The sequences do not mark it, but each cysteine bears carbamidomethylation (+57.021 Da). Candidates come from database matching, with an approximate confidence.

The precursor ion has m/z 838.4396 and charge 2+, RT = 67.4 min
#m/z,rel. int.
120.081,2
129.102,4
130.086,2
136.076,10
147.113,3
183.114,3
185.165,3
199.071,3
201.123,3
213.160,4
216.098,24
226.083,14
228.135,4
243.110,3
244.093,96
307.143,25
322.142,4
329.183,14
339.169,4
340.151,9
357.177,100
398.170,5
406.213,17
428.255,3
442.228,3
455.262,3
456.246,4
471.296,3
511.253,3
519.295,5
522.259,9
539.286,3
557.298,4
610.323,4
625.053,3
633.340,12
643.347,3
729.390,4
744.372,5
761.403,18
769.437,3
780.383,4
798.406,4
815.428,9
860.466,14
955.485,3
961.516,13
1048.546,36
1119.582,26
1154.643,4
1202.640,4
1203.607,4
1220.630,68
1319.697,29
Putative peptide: NELVTASTVQNIVCK
Estimated confidence: very strong
Mods: only the fixed ones; Backbone bonds with an ion: 13 of 14; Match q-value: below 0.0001; Organism: Solanum lycopersicum; Residues the ladder does not order: N1-E2
Peak annotations: y1-H2O 129.10, y1-NH3 130.09, y1 147.11, internal VT-H2O 183.11, internal LV-CO 185.17, internal VT 201.12, internal LV 213.16, a2 216.10, b2-H2O 226.08, internal VQ 228.14, internal QN 243.11, b2 244.09, y2 307.14, a3 329.18, b3-H2O 339.17, b3-NH3 340.15, b3 357.18, y3 406.21, internal VQNI 455.26, b4 456.25, y4 519.30, b5-H2O 539.29, b5 557.30, b6-H2O 610.32, y5 633.34, y6-NH3 744.37, y6 761.40, b8-H2O 798.41, y7 860.47, y8 961.52, y9 1048.55, y10 1119.58, y11-NH3 1203.61, y11 1220.63, y12 1319.70

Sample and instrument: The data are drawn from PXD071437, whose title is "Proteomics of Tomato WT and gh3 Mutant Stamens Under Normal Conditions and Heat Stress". Taxonomy: Solanum lycopersicum. Sample conditions: strain: Micro-Tom; material: stamens from 10 mm floral buds. Protease for the digest: trypsin. Recorded on Q Exactive.